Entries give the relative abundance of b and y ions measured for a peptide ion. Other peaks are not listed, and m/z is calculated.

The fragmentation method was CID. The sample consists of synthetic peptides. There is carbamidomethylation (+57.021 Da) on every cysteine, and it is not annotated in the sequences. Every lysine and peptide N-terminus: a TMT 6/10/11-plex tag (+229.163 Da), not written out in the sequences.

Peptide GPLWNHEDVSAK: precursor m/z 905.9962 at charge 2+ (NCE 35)
287.192 (Intensität 40) (b1); 376.276 (Intensität 839) (y1); 384.244 (Intensität 20) (b2); 447.313 (Intensität 160) (y2); 497.328 (Intensität 200) (b3); 534.345 (Intensität 320) (y3); 589.793 (Intensität 40) (b8++); 633.413 (Intensität 999) (y4); 639.327 (Intensität 60) (b9++); 657.836 (Intensität 40) (y9++);
683.408 (Intensität 340) (b4); 748.440 (Intensität 380) (y5); 762.904 (Intensität 420) (y11++); 797.451 (Intensität 420) (b5); 877.483 (Intensität 360) (y6); 934.510 (Intensität 140) (b6); 1014.542 (Intensität 420) (y7); 1063.552 (Intensität 240) (b7); 1128.585 (Intensität 420) (y8); 1178.579 (Intensität 939) (b8);
1277.648 (Intensität 200) (b9); 1314.664 (Intensität 200) (y9); 1364.680 (Intensität 100) (b10); 1427.748 (Intensität 40) (y10); 1435.717 (Intensität 120) (b11); 1524.801 (Intensität 80) (y11)

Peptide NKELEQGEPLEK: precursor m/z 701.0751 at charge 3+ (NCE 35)
344.213 (Intensität 20) (b1); 351.239 (Intensität 20) (b2++); 358.231 (Intensität 150) (y4++); 376.276 (Intensität 240) (y1); 415.760 (Intensität 160) (b3++); 472.302 (Intensität 180) (b4++); 505.318 (Intensität 280) (y2); 515.293 (Intensität 20) (y7++); 536.824 (Intensität 500) (b5++); 579.814 (Intensität 270) (y8++);
600.853 (Intensität 430) (b6++); 618.402 (Intensität 110) (y3); 629.364 (Intensität 340) (b7++); 636.356 (Intensität 30) (y9++); 693.885 (Intensität 569) (b8++); 715.455 (Intensität 999) (y4); 742.411 (Intensität 130) (b9++); 798.953 (Intensität 140) (b10++); 830.514 (Intensität 30) (b3); 844.498 (Intensität 50) (y5);
863.475 (Intensität 200) (b11++); 901.519 (Intensität 190) (y6); 943.598 (Intensität 140) (b4); 1029.578 (Intensität 60) (y7); 1072.640 (Intensität 80) (b5); 1158.620 (Intensität 40) (y8); 1257.720 (Intensität 20) (b7); 1271.704 (Intensität 20) (y9); 1386.763 (Intensität 120) (b8)

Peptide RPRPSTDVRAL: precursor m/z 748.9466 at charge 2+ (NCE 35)
359.240 (Intensität 10) (y3); 386.271 (Intensität 50) (b1); 458.309 (Intensität 999) (y4); 520.296 (Intensität 70) (b7++); 556.315 (Intensität 30) (y10++); 573.336 (Intensität 20) (y5); 639.425 (Intensität 130) (b3); 647.881 (Intensität 160) (b9++); 674.383 (Intensität 70) (y6); 683.399 (Intensität 170) (b10++);
858.468 (Intensität 60) (y8); 924.558 (Intensität 20) (b6); 1039.585 (Intensität 569) (b7); 1111.622 (Intensität 70) (y10)